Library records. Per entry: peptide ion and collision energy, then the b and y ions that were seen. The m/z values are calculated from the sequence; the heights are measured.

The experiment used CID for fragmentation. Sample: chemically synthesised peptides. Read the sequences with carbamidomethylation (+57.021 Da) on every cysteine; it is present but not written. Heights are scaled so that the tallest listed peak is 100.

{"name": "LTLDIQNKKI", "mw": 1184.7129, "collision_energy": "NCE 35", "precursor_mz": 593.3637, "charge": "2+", "mz": [215.139,260.197,372.242,388.292,429.756,443.250,463.769,486.298,502.335,527.816,536.822,556.334,630.393,684.393,743.477,798.436,858.504,926.531,971.588,1054.625,1072.636], "ab": [7.0,6.0,5.0,4.0,8.0,16.0,4.0,44.0,6.0,27.0,100.0,8.0,8.0,5.0,23.0,4.0,24.0,14.0,15.0,3.0,3.0], "label": ["b2","y2","y6(2+)","y3","y7(2+)","b4","b8(2+)","y8(2+)","y4","b9(2+)","y9(2+)","b5","y5","b6","y6","b7","y7","b8","y8","b9","y9"]}

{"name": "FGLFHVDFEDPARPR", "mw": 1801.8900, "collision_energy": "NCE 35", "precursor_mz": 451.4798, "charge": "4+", "mz": [205.097,298.685,301.658,356.198,401.204,408.706,494.254,495.913,533.607,546.761,551.767,552.615,601.302,602.309,604.275,669.831,743.365], "ab": [3.0,49.0,2.0,4.0,2.0,1.0,3.0,21.0,39.0,1.0,5.0,100.0,7.0,3.0,15.0,2.0,2.0], "label": ["b2","y5(2+)","b5(2+)","y6(2+)","y10(3+)","b7(2+)","y8(2+)","y12(3+)","y13(3+)","b9(2+)","y9(2+)","y14(3+)","y10(2+)","b5","b10(2+)","y11(2+)","y12(2+)"]}

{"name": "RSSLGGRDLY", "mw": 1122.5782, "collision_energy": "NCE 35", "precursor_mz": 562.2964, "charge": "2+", "mz": [182.081,244.140,331.172,357.704,397.214,415.217,444.257,471.759,501.278,623.315,680.336,793.420,880.452,967.484], "ab": [3.0,1.0,1.0,13.0,2.0,100.0,5.0,21.0,3.0,1.0,4.0,3.0,5.0,11.0], "label": ["y1","b2","b3","b7(2+)","y7(2+)","b8(2+)","b4","b9(2+)","b5","y5","y6","y7","y8","y9"]}

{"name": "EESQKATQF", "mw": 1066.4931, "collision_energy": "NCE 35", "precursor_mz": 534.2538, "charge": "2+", "mz": [166.086,259.092,294.145,301.643,346.124,361.695,387.685,395.193,405.211,451.714,466.230,469.733,474.183,594.325,602.278,673.315,722.383,774.363,809.415,902.421,938.458], "ab": [88.2,26.5,85.3,8.8,5.9,5.9,14.7,70.6,88.2,100.0,44.1,8.8,32.3,88.2,14.7,29.4,23.5,47.1,97.1,64.7,5.9], "label": ["y1","b2","y2","b5(2+)","b3","y6(2+)","b7(2+)","y3","y7(2+)","b8(2+)","y4","y8(2+)","b4","y5","b5","b6","y6","b7","y7","b8","y8"]}

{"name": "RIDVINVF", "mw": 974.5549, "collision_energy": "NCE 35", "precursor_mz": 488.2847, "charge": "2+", "mz": [166.086,265.155,299.190,356.211,379.198,385.219,405.745,597.372,711.415,810.483], "ab": [20.0,18.0,2.0,10.0,9.0,7.0,100.0,19.0,56.0,57.0], "label": ["y1","y2","b5(2+)","b6(2+)","y3","b3","b7(2+)","b5","b6","b7"]}

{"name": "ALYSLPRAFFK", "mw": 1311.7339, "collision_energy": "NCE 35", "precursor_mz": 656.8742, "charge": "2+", "mz": [294.181,348.192,383.224,435.224,439.766,441.250,483.282,510.287,512.287,548.308,564.814,583.821,621.356,668.388,765.441,801.462,872.499,878.525,965.557,1019.567,1128.620,1166.636], "ab": [7.0,4.0,1.0,8.0,4.0,4.0,14.0,4.0,4.0,3.0,94.0,5.0,19.0,3.0,100.0,4.0,3.0,16.0,34.0,18.0,22.0,20.0], "label": ["y2","b3","y6(2+)","b4","y7(2+)","y3","y8(2+)","b9(2+)","y4","b5","y9(2+)","b10(2+)","y10(2+)","y5","y6","b7","b8","y7","y8","b9","y9","b10"]}

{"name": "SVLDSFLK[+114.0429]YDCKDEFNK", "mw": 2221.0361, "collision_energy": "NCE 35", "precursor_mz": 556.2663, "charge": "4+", "mz": [187.108,470.713,487.554,524.257,525.249,528.227,537.267,603.282,609.758,641.819,649.319,679.319,712.342,730.827,787.369,904.420], "ab": [3.0,6.0,1.0,1.0,2.0,3.0,7.0,3.0,2.0,4.0,1.0,100.0,2.0,2.0,1.0,3.0], "label": ["b2","y7(2+)","y10(3+)","b12(3+)","y11(3+)","y8(2+)","y4","y13(3+)","y9(2+)","b10(2+)","b6","y15(3+)","y16(3+)","y10(2+)","y11(2+)","y13(2+)"]}